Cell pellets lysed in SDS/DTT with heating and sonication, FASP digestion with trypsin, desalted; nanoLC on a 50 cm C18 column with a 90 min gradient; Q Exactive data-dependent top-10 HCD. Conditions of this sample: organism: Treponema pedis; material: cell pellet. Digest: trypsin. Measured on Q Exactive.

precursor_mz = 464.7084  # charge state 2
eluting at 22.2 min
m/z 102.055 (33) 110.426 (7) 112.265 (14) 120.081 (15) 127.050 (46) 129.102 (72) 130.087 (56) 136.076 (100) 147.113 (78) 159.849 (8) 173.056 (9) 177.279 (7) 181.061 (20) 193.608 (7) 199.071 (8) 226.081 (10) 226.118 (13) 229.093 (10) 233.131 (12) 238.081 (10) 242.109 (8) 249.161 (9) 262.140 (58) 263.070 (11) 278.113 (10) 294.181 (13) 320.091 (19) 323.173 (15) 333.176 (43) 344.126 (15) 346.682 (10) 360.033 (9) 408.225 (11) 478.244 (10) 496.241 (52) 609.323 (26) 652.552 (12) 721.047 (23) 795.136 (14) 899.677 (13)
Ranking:
1. GDM[Oxidation]LYADK: 99%
PTMs: oxidation on M3; Chemical formula: C39H61N9O15S; Calculated mass: 927.4008 Da; Precursor error: +1.6 ppm; Observed mass: 927.402 Da; Stretches of unproven order: G1-D2
Fragment ions: 147.113 y1, 262.140 y2, 333.176 y3, 496.241 y4, 609.323 y5, 173.056 b2, 320.091 b3, 129.102 y1-18, 130.087 y1-17, 263.070 int DM[Oxidation], 136.076 Imm-Y